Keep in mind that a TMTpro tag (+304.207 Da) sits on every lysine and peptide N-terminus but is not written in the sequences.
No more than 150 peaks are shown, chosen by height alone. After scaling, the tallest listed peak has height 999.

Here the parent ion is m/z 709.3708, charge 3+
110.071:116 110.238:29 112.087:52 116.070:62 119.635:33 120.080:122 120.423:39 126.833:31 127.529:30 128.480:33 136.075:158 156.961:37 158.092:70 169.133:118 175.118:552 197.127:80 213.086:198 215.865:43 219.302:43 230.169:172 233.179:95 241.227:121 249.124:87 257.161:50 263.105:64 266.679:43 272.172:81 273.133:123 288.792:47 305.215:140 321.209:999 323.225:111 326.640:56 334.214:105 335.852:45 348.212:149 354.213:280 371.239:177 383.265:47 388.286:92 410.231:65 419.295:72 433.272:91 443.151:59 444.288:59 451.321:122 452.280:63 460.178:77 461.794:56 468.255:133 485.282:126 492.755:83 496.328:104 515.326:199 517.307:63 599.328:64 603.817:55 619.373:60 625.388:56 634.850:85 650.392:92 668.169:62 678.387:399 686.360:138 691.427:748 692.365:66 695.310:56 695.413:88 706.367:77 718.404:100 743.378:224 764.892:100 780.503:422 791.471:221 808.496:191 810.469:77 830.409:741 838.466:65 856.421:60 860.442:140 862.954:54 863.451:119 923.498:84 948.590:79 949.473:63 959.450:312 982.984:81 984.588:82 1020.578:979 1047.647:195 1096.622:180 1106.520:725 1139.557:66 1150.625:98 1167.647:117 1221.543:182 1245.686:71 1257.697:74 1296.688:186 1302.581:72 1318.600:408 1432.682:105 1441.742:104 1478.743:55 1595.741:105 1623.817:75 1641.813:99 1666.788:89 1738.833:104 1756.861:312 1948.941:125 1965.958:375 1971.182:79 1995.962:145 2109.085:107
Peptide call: RAYLPDFESGSNNPVR, 99%
PTMs: only the fixed ones; Monoisotopic mass: 2125.0877 Da; Precursor mass error: +1.3 ppm; Intensity explained: 51%; Source protein: Low-density lipoprotein receptor-related protein 2 (Lrp2, A2ARV4); Species: Mus musculus; Order not shown by the fragments: R1-A2, P14-V15
Interpreted peaks: 112.09 is immonium R-NH3, 120.08 is immonium F, 136.08 is immonium Y, 158.09 is y1-NH3+, 169.13 is int(PV-CO), 175.12 is y1+, 197.13 is int(PV), 213.09 is int(PD), 257.16 is y2-NH3+, 266.68 is b2++, 305.22 is intact tag, 348.21 is b3++, 354.21 is y3-NH3+, 371.24 is y3+, 468.26 is y4-NH3+, 485.28 is y4+, 515.33 is b2-NH3+, 599.33 is y5+, 678.39 is b3-NH3+, 686.36 is y6+, 692.37 is b9++, 695.41 is b3+, 743.38 is y7+, 780.50 is a4+, 791.47 is b4-NH3+, 808.50 is b4+, 830.41 is y8+, 959.45 is y9+, 1020.58 is b6+, 1106.52 is y10+, 1150.63 is b7-NH3+, 1167.65 is b7+, 1221.54 is y11+, 1296.69 is b8+, 1318.60 is y12+, 1623.82 is b12-H2O+, 1641.81 is b12+, 1738.83 is b13-NH3+

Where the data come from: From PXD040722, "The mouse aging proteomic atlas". The analysed material came from Mus musculus. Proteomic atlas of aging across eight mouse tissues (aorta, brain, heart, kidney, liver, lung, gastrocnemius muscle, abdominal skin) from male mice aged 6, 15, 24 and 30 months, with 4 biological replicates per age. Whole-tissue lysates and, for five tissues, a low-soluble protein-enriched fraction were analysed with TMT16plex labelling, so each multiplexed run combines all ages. Experimental condition: strain: C57BL/6J; genotype: wild type; mixed in run: ages 6, 15, 24 and 30 months. Peptides were produced with trypsin as the protease. Spectra from Orbitrap Fusion Lumos.